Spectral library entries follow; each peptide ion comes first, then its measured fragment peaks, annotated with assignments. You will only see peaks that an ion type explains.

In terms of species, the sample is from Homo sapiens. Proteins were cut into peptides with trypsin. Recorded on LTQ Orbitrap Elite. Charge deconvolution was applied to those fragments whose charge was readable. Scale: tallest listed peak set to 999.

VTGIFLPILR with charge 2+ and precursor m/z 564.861
173.129 384 <a2>
201.124 228 <b2>
240.134 200 <b3-H2O>
498.341 275 <y4>
611.427 253 <y5>
758.494 999 <y6>
928.599 306 <y8>
Conf.: 0.99

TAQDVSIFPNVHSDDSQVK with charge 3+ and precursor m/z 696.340
110.071 42 <imm H>
120.081 82 <imm F>
145.097 192 <a2>
147.114 42 <y1>
173.092 150 <b2>
173.129 57 <int SI-CO>
201.123 52 <int SI>
212.104 27 <int PN>
244.092 140 <int QD>
246.179 31 <y2>
284.126 34 <b3-NH3>
301.151 64 <b3>
315.129 31 <int AQD>
343.161 51 <int QDV>
348.191 24 <int SIF>
416.177 213 <b4>
461.272 61 <y4>
487.251 39 <a5>
515.247 46 <b5>
743.366 80 <y13++>
778.359 117 <y7>
836.427 54 <y15++>
915.417 120 <y8>
1014.487 42 <y9>
1225.579 999 <y11>
1354.644 88 <y12-H2O>
1372.647 797 <y12>
1572.768 696 <y14>
1786.868 159 <y16>
1896.910 206 <y17-H2O>
Conf.: 0.99